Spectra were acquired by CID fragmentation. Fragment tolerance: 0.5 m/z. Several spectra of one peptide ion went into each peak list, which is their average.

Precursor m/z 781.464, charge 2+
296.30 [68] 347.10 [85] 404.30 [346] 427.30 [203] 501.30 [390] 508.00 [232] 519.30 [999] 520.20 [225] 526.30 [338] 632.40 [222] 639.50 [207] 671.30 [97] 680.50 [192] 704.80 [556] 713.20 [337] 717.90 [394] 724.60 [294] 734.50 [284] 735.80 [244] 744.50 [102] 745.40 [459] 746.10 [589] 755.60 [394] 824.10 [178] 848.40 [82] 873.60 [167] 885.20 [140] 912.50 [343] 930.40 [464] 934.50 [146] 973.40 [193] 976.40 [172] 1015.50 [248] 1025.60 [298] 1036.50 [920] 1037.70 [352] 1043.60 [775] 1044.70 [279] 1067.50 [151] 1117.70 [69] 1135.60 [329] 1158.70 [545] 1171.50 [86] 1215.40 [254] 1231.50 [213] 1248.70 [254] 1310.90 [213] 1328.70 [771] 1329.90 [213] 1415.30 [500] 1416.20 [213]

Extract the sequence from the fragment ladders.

The neutral mass calculated from the precursor m/z 781.464 and charge 2+ is 1560.913 Da.

y ions, from the C-terminus, starting at water plus a proton (19.018):
y(n) 347.10: +328.08 = an open gap
y(n) 404.30: +57.20 = G
y(n) 519.30: +115.00 = D
y(n) 632.40: +113.10 = L/I
y(n) 745.40: +113.00 = L/I
y(n) 873.60: +128.20 = K/Q
y(n) 1036.50: +162.90 = Y
y(n) 1135.60: +99.10 = V
y(n) 1248.70: +113.10 = L/I
Remainder from the last y ion to MH+: 313.22 = an open gap

b-ion series, N-terminus onward, starting at 1.007 (a proton):
b(n) 427.30: +426.29 = an open gap
b(n) 526.30: +99.00 = V
b(n) 930.40: +404.10 = an open gap
b(n) 1043.60: +113.20 = L/I
b(n) 1158.70: +115.10 = D
b(n) 1328.70: +170.00 = a gap that could be A + V, or G + L/I
The gap from the last b ion to the whole peptide (MH+, less water) is 215.21, which corresponds to a gap that could be K/Q + S, or N + T

Joining the ladders at b 1328.70 and y 347.10: 112.87 = L/I

Together the steps give [313.22]LVY(K/Q)LLDGL[215.21], with each open stretch written as its mass. I and L are not distinguished.

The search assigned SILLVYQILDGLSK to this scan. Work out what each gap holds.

SIL weighs 313.200, for the gap of 313.22.
SK weighs 215.127, for the gap of 215.21.
The whole peptide comes to 1560.913 Da, against 1560.913 measured.

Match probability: 0.99
Explained peaks:
| m/z | ion |
|---|---|
| 296.30 | b3-H2O |
| 347.10 | y3 |
| 404.30 | y4 |
| 427.30 | b4 |
| 519.30 | y5 |
| 520.20 | y5 13C |
| 526.30 | b5 |
| 632.40 | y6 |
| 671.30 | b6-H2O |
| 745.40 | y7 |
| 873.60 | y8 |
| 912.50 | b8-H2O |
| 930.40 | b8 |
| 1025.60 | b9-H2O |
| 1036.50 | y9 |
| 1037.70 | y9 13C |
| 1043.60 | b9 |
| 1044.70 | b9 13C |
| 1117.70 | y10-H2O |
| 1135.60 | y10 |
| 1158.70 | b10 |
| 1248.70 | y11 |
| 1328.70 | b12 |